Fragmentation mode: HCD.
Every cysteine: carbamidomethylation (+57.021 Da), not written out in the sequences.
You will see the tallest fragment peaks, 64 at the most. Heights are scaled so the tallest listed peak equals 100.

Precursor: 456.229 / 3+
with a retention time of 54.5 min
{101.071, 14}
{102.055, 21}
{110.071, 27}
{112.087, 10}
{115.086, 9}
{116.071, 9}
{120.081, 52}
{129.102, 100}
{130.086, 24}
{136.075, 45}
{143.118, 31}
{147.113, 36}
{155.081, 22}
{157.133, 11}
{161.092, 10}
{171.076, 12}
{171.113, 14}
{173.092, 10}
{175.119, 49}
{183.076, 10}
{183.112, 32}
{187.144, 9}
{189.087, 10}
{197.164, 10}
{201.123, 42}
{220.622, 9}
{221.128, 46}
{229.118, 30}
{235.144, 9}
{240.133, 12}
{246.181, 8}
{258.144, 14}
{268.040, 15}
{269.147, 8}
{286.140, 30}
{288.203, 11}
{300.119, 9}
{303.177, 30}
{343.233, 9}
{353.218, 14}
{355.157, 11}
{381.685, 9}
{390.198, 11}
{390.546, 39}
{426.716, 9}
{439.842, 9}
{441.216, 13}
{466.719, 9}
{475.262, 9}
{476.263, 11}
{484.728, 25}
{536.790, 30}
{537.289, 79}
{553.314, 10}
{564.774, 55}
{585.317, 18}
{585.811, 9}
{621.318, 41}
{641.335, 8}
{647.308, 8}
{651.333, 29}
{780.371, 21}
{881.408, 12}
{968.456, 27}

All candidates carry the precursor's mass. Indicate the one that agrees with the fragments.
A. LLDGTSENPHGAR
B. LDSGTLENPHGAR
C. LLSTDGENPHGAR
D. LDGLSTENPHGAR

Best fit: D

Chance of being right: 99%
Interpreted peaks:
y(1)	175.119
y(3)	303.177
y(4)(2+)	220.622
y(5)	537.289
y(5)(2+)	269.147
y(6)	651.333
y(7)	780.371
y(8)(2+)	441.216
y(9)	968.456
y(9)(2+)	484.728
b(2)	229.118
b(3)	286.140
y(7)-18(2+)	381.685
a(2)	201.123
a(3)	258.144
E immonium	102.055
H immonium	110.071
R-17 immonium	112.087